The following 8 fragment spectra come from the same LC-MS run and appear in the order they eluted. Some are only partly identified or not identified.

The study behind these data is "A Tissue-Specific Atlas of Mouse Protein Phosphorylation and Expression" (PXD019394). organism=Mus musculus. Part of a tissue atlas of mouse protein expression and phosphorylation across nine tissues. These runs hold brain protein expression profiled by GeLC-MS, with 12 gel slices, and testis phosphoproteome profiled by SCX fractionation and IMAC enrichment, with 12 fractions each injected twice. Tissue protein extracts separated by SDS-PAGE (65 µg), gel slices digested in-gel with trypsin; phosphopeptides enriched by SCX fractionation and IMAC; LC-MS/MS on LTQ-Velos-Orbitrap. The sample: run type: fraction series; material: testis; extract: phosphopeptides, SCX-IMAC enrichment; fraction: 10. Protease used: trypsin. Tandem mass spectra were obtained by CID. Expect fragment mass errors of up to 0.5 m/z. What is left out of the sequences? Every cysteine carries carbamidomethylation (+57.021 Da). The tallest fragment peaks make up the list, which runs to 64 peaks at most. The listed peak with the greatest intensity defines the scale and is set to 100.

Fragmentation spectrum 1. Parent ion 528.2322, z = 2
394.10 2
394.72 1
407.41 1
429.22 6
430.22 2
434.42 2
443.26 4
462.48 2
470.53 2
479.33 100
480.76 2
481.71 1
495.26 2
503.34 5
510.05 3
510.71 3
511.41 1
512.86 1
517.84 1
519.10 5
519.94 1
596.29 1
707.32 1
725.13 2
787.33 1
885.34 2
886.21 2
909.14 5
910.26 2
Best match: GLCES[Phospho]PGKK, probability 85%
Fragment matches:
394.10 2 y7-H3PO4 2+
394.72 1 ?
407.41 1 ?
429.22 6 y4
430.22 2 y4 iso1
434.42 2 ?
443.26 4 y7 2+
462.48 2 ?
470.53 2 ?
479.33 100 p-H3PO4 2+
480.76 2 ?
481.71 1 ?
495.26 2 ?
503.34 5 ?
510.05 3 ?
510.71 3 ?
511.41 1 ?
512.86 1 ?
517.84 1 ?
519.10 5 p-H2O 2+
519.94 1 ?
596.29 1 ?
707.32 1 ?
725.13 2 ?
787.33 1 y7-H3PO4
885.34 2 ?
886.21 2 ?
909.14 5 b8
910.26 2 b8 iso1

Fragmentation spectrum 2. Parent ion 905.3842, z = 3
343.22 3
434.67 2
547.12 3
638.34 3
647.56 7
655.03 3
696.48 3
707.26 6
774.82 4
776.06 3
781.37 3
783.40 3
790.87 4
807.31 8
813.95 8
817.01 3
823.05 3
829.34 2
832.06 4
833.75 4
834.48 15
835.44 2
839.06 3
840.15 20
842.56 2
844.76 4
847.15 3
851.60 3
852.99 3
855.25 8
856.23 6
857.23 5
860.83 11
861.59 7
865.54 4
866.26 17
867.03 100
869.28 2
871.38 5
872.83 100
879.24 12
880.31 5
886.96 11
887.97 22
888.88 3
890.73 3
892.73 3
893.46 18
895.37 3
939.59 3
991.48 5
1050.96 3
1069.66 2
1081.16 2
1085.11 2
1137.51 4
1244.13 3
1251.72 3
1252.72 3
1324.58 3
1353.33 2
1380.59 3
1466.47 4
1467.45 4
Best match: no reliable match

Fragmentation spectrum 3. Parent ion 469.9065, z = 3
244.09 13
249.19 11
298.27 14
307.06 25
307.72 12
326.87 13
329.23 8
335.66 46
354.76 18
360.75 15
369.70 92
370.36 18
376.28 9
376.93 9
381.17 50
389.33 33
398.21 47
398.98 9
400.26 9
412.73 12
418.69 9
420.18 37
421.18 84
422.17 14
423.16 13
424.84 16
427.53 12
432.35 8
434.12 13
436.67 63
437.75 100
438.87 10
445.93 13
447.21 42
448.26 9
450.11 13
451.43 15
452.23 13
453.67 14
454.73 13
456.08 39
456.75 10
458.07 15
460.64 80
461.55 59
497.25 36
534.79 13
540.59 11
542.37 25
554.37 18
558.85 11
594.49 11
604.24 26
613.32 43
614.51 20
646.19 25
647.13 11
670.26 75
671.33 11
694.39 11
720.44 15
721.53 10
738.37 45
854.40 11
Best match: unidentified

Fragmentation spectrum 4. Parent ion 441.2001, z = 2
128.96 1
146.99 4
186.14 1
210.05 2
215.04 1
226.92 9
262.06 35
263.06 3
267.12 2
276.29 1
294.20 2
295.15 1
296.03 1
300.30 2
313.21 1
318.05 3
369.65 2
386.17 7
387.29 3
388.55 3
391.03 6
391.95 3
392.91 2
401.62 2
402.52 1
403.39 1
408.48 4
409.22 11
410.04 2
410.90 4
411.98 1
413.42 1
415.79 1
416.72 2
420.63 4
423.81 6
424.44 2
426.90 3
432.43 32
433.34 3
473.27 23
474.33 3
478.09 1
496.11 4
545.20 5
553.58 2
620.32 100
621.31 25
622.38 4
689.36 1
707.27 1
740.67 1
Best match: TCFSPNR, probability 80%
Fragment matches:
128.96 1 ?
146.99 4 ?
186.14 1 ?
210.05 2 ?
215.04 1 ?
226.92 9 ?
262.06 35 b2
263.06 3 ?
267.12 2 ?
276.29 1 ?
294.20 2 ?
295.15 1 ?
296.03 1 ?
300.30 2 ?
313.21 1 ?
318.05 3 ?
369.65 2 ?
386.17 7 y3
387.29 3 ?
388.55 3 ?
391.03 6 ?
391.95 3 ?
392.91 2 ?
401.62 2 ?
402.52 1 ?
403.39 1 ?
408.48 4 ?
409.22 11 b3
410.04 2 b3 iso1
410.90 4 ?
411.98 1 ?
413.42 1 ?
415.79 1 ?
416.72 2 ?
420.63 4 ?
423.81 6 ?
424.44 2 ?
426.90 3 ?
432.43 32 p-H2O 2+
433.34 3 ?
473.27 23 y4
474.33 3 y4 iso1
478.09 1 ?
496.11 4 b4
545.20 5 ?
553.58 2 ?
620.32 100 y5
621.31 25 y5 iso1
622.38 4 ?
689.36 1 ?
707.27 1 ?
740.67 1 ?

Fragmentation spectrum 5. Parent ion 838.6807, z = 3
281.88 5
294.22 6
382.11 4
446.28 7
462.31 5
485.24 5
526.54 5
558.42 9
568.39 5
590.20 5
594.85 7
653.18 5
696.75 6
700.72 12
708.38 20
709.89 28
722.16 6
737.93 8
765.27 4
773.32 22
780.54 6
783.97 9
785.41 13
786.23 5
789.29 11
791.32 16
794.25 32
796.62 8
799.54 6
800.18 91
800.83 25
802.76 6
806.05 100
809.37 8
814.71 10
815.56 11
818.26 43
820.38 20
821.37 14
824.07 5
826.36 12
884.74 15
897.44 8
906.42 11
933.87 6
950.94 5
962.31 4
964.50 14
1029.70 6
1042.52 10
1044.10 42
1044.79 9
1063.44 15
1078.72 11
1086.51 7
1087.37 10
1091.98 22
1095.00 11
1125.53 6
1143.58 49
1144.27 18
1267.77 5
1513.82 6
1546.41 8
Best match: unknown

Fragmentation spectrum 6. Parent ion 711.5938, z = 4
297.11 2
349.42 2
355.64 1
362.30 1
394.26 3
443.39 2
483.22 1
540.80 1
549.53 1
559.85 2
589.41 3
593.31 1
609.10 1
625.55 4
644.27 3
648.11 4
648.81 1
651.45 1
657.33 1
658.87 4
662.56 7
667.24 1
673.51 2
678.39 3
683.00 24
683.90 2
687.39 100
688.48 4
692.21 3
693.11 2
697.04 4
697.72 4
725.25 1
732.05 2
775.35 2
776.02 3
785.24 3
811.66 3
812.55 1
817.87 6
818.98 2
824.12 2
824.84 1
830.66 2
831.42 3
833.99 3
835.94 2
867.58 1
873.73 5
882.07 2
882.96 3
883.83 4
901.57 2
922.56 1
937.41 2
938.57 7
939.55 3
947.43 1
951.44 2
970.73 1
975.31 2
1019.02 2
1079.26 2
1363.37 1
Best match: KPPAPPS[Phospho]PVQSQS[Phospho]PSTNWSPAVPAKK, probability 60%; else KPPAPPS[Phospho]PVQSQSPS[Phospho]TNWSPAVPAKK, probability 15%; else KPPAPPS[Phospho]PVQSQSPSTNWS[Phospho]PAVPAKK, probability 15%; else KPPAPPS[Phospho]PVQSQSPST[Phospho]NWSPAVPAKK, probability 5%
Same sequence; the site is what is uncertain.
Fragment matches under the best match:
297.11 2 ?
349.42 2 ?
355.64 1 ?
362.30 1 ?
394.26 3 b4
443.39 2 ?
483.22 1 ?
540.80 1 ?
549.53 1 ?
559.85 2 ?
589.41 3 ?
593.31 1 ?
609.10 1 ?
625.55 4 ?
644.27 3 ?
648.11 4 ?
648.81 1 ?
651.45 1 ?
657.33 1 ?
658.87 4 ?
662.56 7 ?
667.24 1 ?
673.51 2 ?
678.39 3 ?
683.00 24 ?
683.90 2 ?
687.39 100 p-H3PO4 4+
688.48 4 ?
692.21 3 ?
693.11 2 ?
697.04 4 ?
697.72 4 ?
725.25 1 ?
732.05 2 ?
775.35 2 ?
776.02 3 ?
785.24 3 ?
811.66 3 ?
812.55 1 ?
817.87 6 ?
818.98 2 ?
824.12 2 ?
824.84 1 ?
830.66 2 ?
831.42 3 ?
833.99 3 y16-H3PO4 2+
835.94 2 ?
867.58 1 ?
873.73 5 ?
882.07 2 ?
882.96 3 y16 2+
883.83 4 ?
901.57 2 ?
922.56 1 ?
937.41 2 ?
938.57 7 ?
939.55 3 ?
947.43 1 ?
951.44 2 b9
970.73 1 ?
975.31 2 b18-H3PO4 2+
1019.02 2 ?
1079.26 2 ?
1363.37 1 ?

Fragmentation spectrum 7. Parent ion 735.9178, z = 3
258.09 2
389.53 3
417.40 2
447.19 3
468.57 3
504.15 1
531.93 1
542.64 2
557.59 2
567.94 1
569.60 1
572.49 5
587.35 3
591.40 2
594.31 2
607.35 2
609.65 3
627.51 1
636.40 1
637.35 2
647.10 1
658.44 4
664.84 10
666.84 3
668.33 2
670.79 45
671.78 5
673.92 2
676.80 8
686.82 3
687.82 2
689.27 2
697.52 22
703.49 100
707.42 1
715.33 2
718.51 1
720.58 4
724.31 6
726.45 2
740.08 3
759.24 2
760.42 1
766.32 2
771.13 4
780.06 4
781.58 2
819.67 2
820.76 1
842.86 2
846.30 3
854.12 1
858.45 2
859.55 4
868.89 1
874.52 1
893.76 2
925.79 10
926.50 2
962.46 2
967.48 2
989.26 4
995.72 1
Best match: not identified

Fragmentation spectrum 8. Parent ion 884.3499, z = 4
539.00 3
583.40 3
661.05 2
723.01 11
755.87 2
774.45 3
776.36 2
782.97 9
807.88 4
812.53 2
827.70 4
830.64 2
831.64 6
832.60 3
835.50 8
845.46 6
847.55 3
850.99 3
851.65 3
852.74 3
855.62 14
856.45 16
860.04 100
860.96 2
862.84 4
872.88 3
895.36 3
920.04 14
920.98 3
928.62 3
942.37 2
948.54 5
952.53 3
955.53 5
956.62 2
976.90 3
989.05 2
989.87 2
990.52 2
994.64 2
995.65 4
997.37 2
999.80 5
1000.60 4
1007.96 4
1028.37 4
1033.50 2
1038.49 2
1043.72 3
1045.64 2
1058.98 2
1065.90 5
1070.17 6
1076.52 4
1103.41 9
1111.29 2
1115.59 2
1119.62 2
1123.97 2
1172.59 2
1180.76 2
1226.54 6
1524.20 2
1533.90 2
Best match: LPELNWRS[Phospho]DEEDEDS[Phospho]DFGEEQRDCYLK, probability 80%
Fragment matches:
539.00 3 ?
583.40 3 y4
661.05 2 ?
723.01 11 y11 2+
755.87 2 ?
774.45 3 ?
776.36 2 ?
782.97 9 b12 2+
807.88 4 ?
812.53 2 ?
827.70 4 ?
830.64 2 ?
831.64 6 ?
832.60 3 ?
835.50 8 ?
845.46 6 ?
847.55 3 b13 2+
850.99 3 ?
851.65 3 ?
852.74 3 ?
855.62 14 y13-NH3 2+ or b14-H3PO4 2+
856.45 16 ?
860.04 100 p-H3PO4 4+
860.96 2 ?
862.84 4 ?
872.88 3 ?
895.36 3 ?
920.04 14 ?
920.98 3 ?
928.62 3 ?
942.37 2 ?
948.54 5 ?
952.53 3 ?
955.53 5 ?
956.62 2 ?
976.90 3 ?
989.05 2 ?
989.87 2 ?
990.52 2 ?
994.64 2 ?
995.65 4 ?
997.37 2 ?
999.80 5 ?
1000.60 4 ?
1007.96 4 ?
1028.37 4 ?
1033.50 2 ?
1038.49 2 ?
1043.72 3 ?
1045.64 2 ?
1058.98 2 ?
1065.90 5 ?
1070.17 6 ?
1076.52 4 b8
1103.41 9 ?
1111.29 2 ?
1115.59 2 ?
1119.62 2 ?
1123.97 2 ?
1172.59 2 y18 2+
1180.76 2 ?
1226.54 6 ?
1524.20 2 ?
1533.90 2 ?